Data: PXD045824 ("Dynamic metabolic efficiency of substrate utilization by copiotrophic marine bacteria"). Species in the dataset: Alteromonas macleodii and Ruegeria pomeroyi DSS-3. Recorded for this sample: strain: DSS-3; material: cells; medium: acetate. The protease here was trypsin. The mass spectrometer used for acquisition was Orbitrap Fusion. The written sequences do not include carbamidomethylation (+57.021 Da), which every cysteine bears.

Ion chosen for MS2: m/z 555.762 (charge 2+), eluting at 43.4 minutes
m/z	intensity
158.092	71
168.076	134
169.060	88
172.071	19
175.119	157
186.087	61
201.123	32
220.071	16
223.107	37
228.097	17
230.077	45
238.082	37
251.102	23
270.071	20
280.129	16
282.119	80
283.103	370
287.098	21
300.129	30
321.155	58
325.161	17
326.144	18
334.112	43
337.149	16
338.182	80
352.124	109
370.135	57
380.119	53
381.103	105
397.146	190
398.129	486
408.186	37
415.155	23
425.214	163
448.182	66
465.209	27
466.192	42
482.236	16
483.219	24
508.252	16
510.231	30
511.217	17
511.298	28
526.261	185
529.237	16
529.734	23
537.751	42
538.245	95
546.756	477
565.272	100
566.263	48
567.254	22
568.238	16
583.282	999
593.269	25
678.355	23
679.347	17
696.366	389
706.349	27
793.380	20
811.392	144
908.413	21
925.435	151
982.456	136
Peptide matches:
- QGNDLGTSYR (almost certain, 99%)
Modifications: none | Formula: C45H71N15O18 | Intensity explained: 83% | Cleavages seen: 9 of 9 | From protein: Peptide methionine sulfoxide reductase MsrA (msrA-2, Q5LM24) | Species: Ruegeria pomeroyi | Neutral mass: 1109.509 Da | Residues whose order the peaks leave open: none
Annotated peaks: 158.09 (a2+) | 168.08 (b2-H2O+) | 169.06 (b2-NH3+) | 172.07 (GN internal) | 175.12 (y1+) | 186.09 (b2+) | 223.11 (SY-CO internal) | 230.08 (ND internal) | 251.10 (SY internal) | 282.12 (b3-H2O+) | 283.10 (b3-NH3+) | 287.10 (GND internal) | 300.13 (b3+) | 321.16 (y2-NH3+) | 338.18 (y2+) | 397.15 (b4-H2O+) | 398.13 (b4-NH3+) | 408.19 (y3-NH3+) | 415.16 (b4+) | 425.21 (y3+) | 483.22 (y9-NH3++) | 508.25 (y4-H2O+) | 510.23 (b5-H2O+) | 511.22 (b5-NH3+) | 526.26 (y4+) | 546.76 (precursor-H2O++) | 565.27 (y5-H2O+) | 567.25 (b6-H2O+) | 568.24 (b6-NH3+) | 583.28 (y5+) | 678.36 (y6-H2O+) | 696.37 (y6+) | 793.38 (y7-H2O+) | 811.39 (y7+) | 908.41 (y8-NH3+) | 925.44 (y8+) | 982.46 (y9+)